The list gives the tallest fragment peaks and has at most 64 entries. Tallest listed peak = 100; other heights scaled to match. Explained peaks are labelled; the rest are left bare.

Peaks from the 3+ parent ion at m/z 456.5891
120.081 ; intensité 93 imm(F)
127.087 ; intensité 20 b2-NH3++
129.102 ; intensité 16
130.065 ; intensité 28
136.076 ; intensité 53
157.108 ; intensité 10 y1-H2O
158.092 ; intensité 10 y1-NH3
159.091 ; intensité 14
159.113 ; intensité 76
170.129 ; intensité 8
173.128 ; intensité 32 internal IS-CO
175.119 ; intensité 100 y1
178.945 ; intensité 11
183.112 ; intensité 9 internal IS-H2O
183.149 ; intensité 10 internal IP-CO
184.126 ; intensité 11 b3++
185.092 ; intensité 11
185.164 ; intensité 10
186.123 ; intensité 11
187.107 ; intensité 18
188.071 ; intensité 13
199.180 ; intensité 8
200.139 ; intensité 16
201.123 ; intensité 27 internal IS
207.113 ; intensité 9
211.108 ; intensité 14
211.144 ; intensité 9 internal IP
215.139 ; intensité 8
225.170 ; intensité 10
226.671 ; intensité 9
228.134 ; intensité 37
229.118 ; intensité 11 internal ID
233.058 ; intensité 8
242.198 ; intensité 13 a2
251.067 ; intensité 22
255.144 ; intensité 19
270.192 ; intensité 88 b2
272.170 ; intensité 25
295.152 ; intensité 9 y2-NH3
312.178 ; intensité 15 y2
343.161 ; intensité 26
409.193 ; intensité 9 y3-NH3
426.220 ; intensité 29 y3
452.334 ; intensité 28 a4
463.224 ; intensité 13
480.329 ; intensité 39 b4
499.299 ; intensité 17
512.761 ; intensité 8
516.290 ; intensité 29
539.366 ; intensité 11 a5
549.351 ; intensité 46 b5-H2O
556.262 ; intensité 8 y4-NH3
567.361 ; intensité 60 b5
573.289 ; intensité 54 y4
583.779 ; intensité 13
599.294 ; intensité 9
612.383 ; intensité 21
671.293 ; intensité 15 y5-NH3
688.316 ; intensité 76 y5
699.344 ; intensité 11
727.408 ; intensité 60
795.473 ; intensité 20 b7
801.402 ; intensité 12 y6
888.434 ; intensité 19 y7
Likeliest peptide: RIPISIDFNHR, very strong, 99%
PTMs: none; Calculated monoisotopic mass: 1366.7470 Da; Precursor error: -1.1 ppm; Intensity explained: 57%; Cleavages seen: 9 of 10; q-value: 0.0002; Source protein: Carbohydrate kinase PfkB domain-containing protein (PTSG_12407, F2UC55); Residues: 172-182; Protein's organism: Salpingoeca rosetta; Precursor neutral mass: 1366.745 Da

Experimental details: Photoaffinity probe (7.5 µM) labelling with UV crosslinking, then click chemistry to biotin-TAMRA. Streptavidin enrichment with on-bead trypsin/Lys-C digestion, or in-gel digestion. Nano-LC on a 50 cm C18 column, DDA on Q Exactive Plus/HF. Protein digestion was performed with trypsin.